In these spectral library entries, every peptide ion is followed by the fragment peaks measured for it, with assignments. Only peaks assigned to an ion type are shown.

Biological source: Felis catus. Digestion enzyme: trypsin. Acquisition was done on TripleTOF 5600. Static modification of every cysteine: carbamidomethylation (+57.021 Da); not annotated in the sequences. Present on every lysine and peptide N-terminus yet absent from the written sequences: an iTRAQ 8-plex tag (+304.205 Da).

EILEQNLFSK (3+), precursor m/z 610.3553
305.210 0.200 = whole tag
434.252 0.882 = b1
451.317 0.576 = y1
538.348 0.924 = y2
547.335 1.000 = b2
660.418 0.869 = b3
685.415 0.860 = y3
789.457 0.848 = b4
798.505 0.101 = y4
917.515 0.197 = b5
1031.567 0.384 = b6
Estimated probability: 99%

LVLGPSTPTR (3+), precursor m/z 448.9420
127.086 0.110 = int(GP-CO)
155.082 0.087 = int(GP)
171.112 0.058 = int(LG)
175.119 0.217 = y1
259.143 0.066 = y2-NH3
305.211 0.125 = whole tag
356.191 0.188 = y3-NH3
373.218 0.162 = y3
390.298 0.143 = a1
418.295 1.000 = b1
474.268 0.110 = y4
489.361 0.142 = a2
517.361 0.424 = b2
561.297 0.384 = y5
658.357 0.287 = y6
715.373 0.320 = y7
828.458 0.116 = y8
Estimated probability: 99%

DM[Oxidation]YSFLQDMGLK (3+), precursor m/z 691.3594
136.076 0.781 = imm Y
420.239 0.776 = b1
451.316 1.000 = y1
564.406 0.278 = y2
567.277 0.349 = b2
621.432 0.365 = y3
702.351 0.181 = a3
730.342 0.233 = b3
799.358 0.277 = b4-H2O
946.432 0.188 = b5-H2O
964.432 0.518 = b5
Estimated probability: 99%

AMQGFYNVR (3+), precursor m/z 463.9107
104.055 0.143 = imm M
136.077 0.585 = imm Y
175.120 0.393 = y1
305.212 0.318 = whole tag
348.256 0.148 = a1
376.251 1.000 = b1
479.296 0.123 = a2
507.294 0.181 = b2
551.299 0.249 = y4
698.367 0.158 = y5
755.392 0.391 = y6
866.413 0.167 = y7-NH3
Estimated probability: 99%